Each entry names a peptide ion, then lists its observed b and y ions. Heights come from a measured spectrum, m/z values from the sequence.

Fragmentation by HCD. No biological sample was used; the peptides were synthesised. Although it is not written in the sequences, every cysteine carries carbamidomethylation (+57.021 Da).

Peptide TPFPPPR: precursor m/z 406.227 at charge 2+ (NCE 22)
710.398 [30] "y6"
613.346 [410] "y5"
466.277 [999] "y4"
443.229 [30] "b4"
369.224 [240] "y3"
355.703 [310] "y6++"
346.176 [270] "b3"
307.176 [360] "y5++"
233.642 [220] "y4++"
199.108 [220] "b2"

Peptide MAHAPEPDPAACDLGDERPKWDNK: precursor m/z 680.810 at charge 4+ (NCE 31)
1472.713 [40] "y12"
1357.686 [40] "y11"
1244.602 [90] "y10"
1088.483 [80] "b11"
1072.553 [160] "y8"
1042.479 [60] "y18++"
1017.446 [100] "b10"
993.952 [60] "y17++"
943.511 [70] "y7"
936.439 [589] "y16++"
887.912 [350] "y15++"
852.394 [889] "y14++"
849.356 [679] "b8"
816.875 [509] "y13++"
794.366 [30] "y21+++"
787.410 [190] "y6"
736.860 [350] "y12++"
734.329 [50] "b7"
695.322 [50] "y18+++"
679.347 [390] "y11++"
637.276 [749] "b6"
624.628 [659] "y16+++"
622.805 [200] "y10++"
594.294 [40] "y9++"
592.277 [30] "y15+++"
562.262 [120] "y4"
544.919 [40] "y13+++"
536.780 [400] "y8++"
509.227 [160] "b10++"
508.234 [80] "b5"
473.708 [250] "b9++"
425.182 [170] "b8++"
411.181 [999] "b4"
376.183 [150] "y3"
367.668 [80] "b7++"
340.144 [599] "b3"
319.142 [60] "b6++"
261.156 [589] "y2"
254.620 [30] "b5++"
147.113 [230] "y1"

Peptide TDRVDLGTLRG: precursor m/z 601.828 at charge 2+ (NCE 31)
971.516 [90] "b9"
858.432 [180] "b8"
830.473 [200] "y8"
757.384 [140] "b7"
731.405 [260] "y7"
616.378 [669] "y6"
587.278 [430] "b5"
564.312 [230] "b10++"
503.294 [170] "y5"
493.791 [999] "y9++"
373.183 [110] "b3"
217.082 [180] "b2"

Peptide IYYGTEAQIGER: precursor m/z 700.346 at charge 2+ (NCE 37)
1286.601 [130] "y11"
1123.538 [979] "y10"
960.474 [999] "y9"
903.453 [250] "y8"
802.405 [310] "y7"
673.363 [619] "y6"
602.326 [200] "y5"
497.239 [10] "b4"
474.267 [230] "y4"
361.183 [310] "y3"
304.162 [30] "y2"
277.155 [470] "b2"
175.119 [340] "y1"

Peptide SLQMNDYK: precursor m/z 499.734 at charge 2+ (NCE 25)
798.345 [999] "y6"
689.292 [20] "b6"
670.286 [609] "y5"
539.246 [180] "y4"
460.222 [20] "b4"
456.218 [120] "y7++"
425.203 [60] "y3"
399.676 [410] "y6++"
329.182 [190] "b3"
310.176 [320] "y2"
201.123 [819] "b2"
147.113 [150] "y1"

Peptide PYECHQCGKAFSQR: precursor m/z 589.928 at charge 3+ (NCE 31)
1081.521 [77] "y9"
953.462 [154] "y8"
835.862 [999] "y13++"
815.314 [51] "b6"
793.432 [128] "y7"
754.330 [871] "y12++"
736.410 [51] "y6"
689.809 [435] "y11++"
687.255 [77] "b5"
616.253 [51] "b10++"
609.793 [282] "y10++"
608.315 [359] "y5"
580.734 [128] "b9++"
550.197 [51] "b4"
541.264 [77] "y9++"
537.278 [179] "y4"
488.176 [26] "b7++"
477.235 [77] "y8++"
408.161 [51] "b6++"
390.210 [77] "y3"
390.166 [77] "b3"
261.123 [205] "b2"
175.119 [77] "y1"